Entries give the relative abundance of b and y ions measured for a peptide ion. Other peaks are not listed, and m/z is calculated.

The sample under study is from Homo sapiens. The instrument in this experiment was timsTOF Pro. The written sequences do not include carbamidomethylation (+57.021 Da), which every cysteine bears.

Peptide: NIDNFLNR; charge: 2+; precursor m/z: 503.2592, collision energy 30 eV
228.134 685 b2
289.162 999 y2
402.246 384 y3
549.314 331 y4
663.357 480 y5
717.357 209 b6
778.384 572 y6

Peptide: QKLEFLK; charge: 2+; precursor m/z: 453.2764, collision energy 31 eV
260.197 999 y2
407.265 445 y3
499.287 331 b4
536.308 999 y4
646.356 308 b5
649.392 348 y5
759.440 263 b6
777.487 645 y6

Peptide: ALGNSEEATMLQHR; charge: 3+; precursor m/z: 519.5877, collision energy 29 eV
312.178 150 y2
440.236 522 y3
553.320 725 y4
557.769 594 y9++
572.267 810 b6
684.361 751 y5
686.817 659 y12++
743.359 777 y13++
785.409 653 y6
856.446 999 y7
985.488 346 y8

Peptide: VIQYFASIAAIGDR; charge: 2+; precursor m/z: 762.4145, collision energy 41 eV
341.218 999 b3
347.167 535 y3
460.251 506 y4
504.282 530 b4
531.289 319 y5
602.326 558 y6
651.350 319 b5
715.410 450 y7
722.387 539 b6
802.442 328 y8
873.479 572 y9
1020.547 676 y10
1183.611 460 y11
1311.669 300 y12

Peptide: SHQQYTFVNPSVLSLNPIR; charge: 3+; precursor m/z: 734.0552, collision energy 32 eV
353.157 895 b3
385.256 500 y3
481.215 418 b4
499.299 563 y4
548.330 703 y10++
612.383 523 y5
644.279 238 b5
699.415 825 y6
745.326 197 b6
751.375 999 b13++
812.499 337 y7
892.395 267 b7
911.567 656 y8
991.463 337 b8
998.599 813 y9
1095.652 366 y10
1105.506 215 b9
1209.695 476 y11

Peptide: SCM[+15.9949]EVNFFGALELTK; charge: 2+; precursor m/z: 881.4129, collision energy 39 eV
490.287 619 y4
524.148 612 b4
623.216 534 b5
674.408 751 y6
731.430 619 y7
737.259 395 b6
878.498 380 y8
884.328 867 b7
1025.567 999 y9
1031.396 635 b8
1139.609 798 y10
1238.678 565 y11
1367.721 457 y12

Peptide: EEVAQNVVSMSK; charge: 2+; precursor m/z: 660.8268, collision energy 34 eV
259.092 638 b2
452.217 999 y4
551.286 694 y5
650.354 737 y6
764.397 815 y7
770.368 510 b7
892.456 864 y8
963.493 326 y9

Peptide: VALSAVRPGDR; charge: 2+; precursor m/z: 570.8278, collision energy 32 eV
284.197 749 b3
442.266 749 b5
444.220 999 y4
697.436 429 b7
770.427 507 y7
857.459 726 y8
966.537 617 b10
970.543 796 y9

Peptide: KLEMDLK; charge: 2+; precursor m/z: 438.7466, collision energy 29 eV
242.186 187 b2
260.197 529 y2
371.229 222 b3
375.224 688 y3
502.269 278 b4
506.264 623 y4
617.296 778 b5
635.307 754 y5
730.380 309 b6
748.391 999 y6

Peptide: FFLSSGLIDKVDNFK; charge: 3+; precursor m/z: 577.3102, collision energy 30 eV
294.181 851 y2
375.711 324 y6++
408.224 985 y3
489.766 945 y8++
574.819 999 y10++
582.292 756 b5
618.335 783 y11++
622.320 358 y5
639.314 297 b6
661.851 635 y12++
661.853 67 b12++
718.393 641 y13++
750.414 823 y6
752.398 506 b7
865.441 500 y7
865.482 324 b8
978.525 756 y8
1091.609 310 y9
1322.695 412 y12
1322.699 378 b12

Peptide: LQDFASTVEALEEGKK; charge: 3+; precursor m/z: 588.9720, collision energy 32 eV
242.150 275 b2
275.208 267 y2
332.229 90 y3
357.177 82 b3
387.721 141 y7++
452.243 109 y8++
461.272 353 y4
501.777 191 y9++
504.245 246 b4
552.301 197 y10++
575.282 156 b5
590.314 460 y5
595.817 82 y11++
631.335 315 y12++
662.314 157 b6
703.398 283 y6
704.870 110 y13++
762.383 308 y14++
763.362 246 b7
774.436 999 y7
826.412 187 y15++
862.430 95 b8
903.478 828 y8
991.473 123 b9
1002.547 426 y9
1062.510 155 b10
1103.594 162 y10
1175.594 73 b11
1190.626 275 y11
1261.663 101 y12
1408.732 59 y13